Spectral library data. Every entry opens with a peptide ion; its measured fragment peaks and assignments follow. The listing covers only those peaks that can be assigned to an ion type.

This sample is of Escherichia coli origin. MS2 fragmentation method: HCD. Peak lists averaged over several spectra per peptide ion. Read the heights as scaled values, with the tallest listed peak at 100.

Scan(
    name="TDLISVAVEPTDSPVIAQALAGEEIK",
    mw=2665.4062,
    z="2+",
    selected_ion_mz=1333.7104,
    mz=np.array([147.113, 159.113, 169.134, 187.108, 197.129, 199.181, 201.124, 217.082, 227.176, 258.145, 260.197, 271.140, 302.172, 304.114, 310.212, 314.135, 316.115, 330.166, 357.214, 371.229, 381.250, 387.150, 397.246, 399.187, 415.256, 443.250, 509.309, 530.283, 575.304, 580.347, 597.287, 611.342, 629.352, 646.341, 682.380, 700.392, 759.425, 830.462, 941.499, 958.523, 1029.558, 1142.646, 1338.767, 1425.801, 1738.925]),
    intensity=np.array([12, 10, 15, 16, 18, 15, 18, 52, 12, 27, 13, 9, 10, 9, 13, 14, 11, 100, 11, 16, 10, 9, 10, 26, 10, 19, 11, 16, 30, 14, 34, 20, 8, 31, 25, 13, 24, 29, 11, 18, 38, 17, 20, 17, 47]),
    assignment=["y_1", "int(SV-28)", "int(PV-28)", "int(SV)", "int(PV)", "int(LI-28)", "int(IS)", "b_2", "int(LI)", "int(SVA)", "y_2", "int(AQA)", "a_3", "int(TDS)", "int(PVI)", "int(PTD)", "int(GEE)", "b_3", "int(SVAV)", "y_3-18", "int(PVIA)", "int(AGEE)", "int(SPVI)", "int(DSPV)", "a_4", "b_4", "int(PVIAQ)", "b_5", "y_5", "int(PVIAQA)", "int(PTDSPV)", "b_6-18", "b_6", "y_6", "b_7-18", "b_7", "y_7", "y_8", "y_9-17", "y_9", "y_10", "y_11", "y_13", "y_14", "y_17"]
)
Confidence: 99%

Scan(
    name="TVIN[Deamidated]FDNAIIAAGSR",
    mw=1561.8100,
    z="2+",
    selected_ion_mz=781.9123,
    mz=np.array([112.087, 120.081, 158.093, 173.129, 175.119, 183.113, 185.165, 186.088, 201.124, 213.160, 229.118, 230.078, 262.151, 299.172, 301.115, 319.173, 378.130, 390.210, 414.199, 461.247, 491.214, 574.332, 687.416, 758.452, 872.496, 987.523, 1134.592, 1232.594, 1249.619, 1362.703]),
    intensity=np.array([4, 26, 5, 100, 25, 7, 6, 4, 70, 3, 9, 4, 4, 4, 6, 10, 8, 11, 4, 26, 5, 34, 25, 17, 28, 32, 20, 8, 54, 16]),
    assignment=["immonium R-17", "immonium F", "y_1-17", "a_2", "y_1", "b_2-18", "int(VI-28)", "int(NA)", "b_2", "int(VI)", "int(IN[Deamidated])", "int(DN)", "y_2", "int(NAI)", "int(DNA)", "y_3", "int(N[Deamidated]FD)", "y_4", "int(DNAI)", "y_5", "int(IN[Deamidated]FD)", "y_6", "y_7", "y_8", "y_9", "y_10", "y_11", "y_12-17", "y_12", "y_13"]
)
Confidence: 99%